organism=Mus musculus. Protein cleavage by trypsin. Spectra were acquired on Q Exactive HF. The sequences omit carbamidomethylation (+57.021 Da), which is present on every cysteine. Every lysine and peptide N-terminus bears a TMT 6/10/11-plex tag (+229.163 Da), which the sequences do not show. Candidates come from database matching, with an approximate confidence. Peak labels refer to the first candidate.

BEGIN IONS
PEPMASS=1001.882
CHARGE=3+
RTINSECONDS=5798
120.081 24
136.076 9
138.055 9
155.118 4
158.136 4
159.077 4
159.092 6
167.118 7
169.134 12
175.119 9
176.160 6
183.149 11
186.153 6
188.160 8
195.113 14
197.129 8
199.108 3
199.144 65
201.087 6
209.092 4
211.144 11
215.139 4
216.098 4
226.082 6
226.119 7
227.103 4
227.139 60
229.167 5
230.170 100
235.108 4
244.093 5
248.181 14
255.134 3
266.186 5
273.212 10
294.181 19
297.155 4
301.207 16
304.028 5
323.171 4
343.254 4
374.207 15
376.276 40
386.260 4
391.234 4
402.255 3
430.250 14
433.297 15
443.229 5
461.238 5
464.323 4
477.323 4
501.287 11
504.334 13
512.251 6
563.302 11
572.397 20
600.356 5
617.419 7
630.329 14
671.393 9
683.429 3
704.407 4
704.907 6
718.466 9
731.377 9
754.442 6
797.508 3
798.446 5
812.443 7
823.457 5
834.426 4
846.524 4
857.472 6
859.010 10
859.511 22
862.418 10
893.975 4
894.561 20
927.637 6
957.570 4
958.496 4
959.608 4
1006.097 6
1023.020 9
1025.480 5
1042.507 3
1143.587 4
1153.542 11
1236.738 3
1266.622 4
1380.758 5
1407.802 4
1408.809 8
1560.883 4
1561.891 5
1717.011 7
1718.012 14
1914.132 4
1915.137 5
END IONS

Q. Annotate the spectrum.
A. 376.28: y1, 433.30: y2, 504.33: y3, 617.42: y4, 718.47: y5, 846.52: y6, 959.61: y7, 1380.76: y10, 301.21: b1, 430.25: b2, 501.29: b3, 630.33: b4, 731.38: b5, 862.42: b6, 1025.48: b7, 1153.54: b8, 1266.62: b9, 812.44: b10++, 893.98: b11++, 958.50: b12++, 1023.02: b13++, 1143.59: b15++, 273.21: a1, 402.26: a2, 834.43: a6, 136.08: imm. Y, 230.17: whole tag

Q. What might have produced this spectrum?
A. AEAETMYQIKYEELQTLAGK
Assignment confidence: almost certain, 99%
Other contenders: none found

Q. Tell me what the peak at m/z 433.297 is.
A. The peak at m/z 433.297 is y2: the last 2 residues (GK), charge 1+.

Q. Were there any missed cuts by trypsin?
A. 1; cleavage was missed after K10.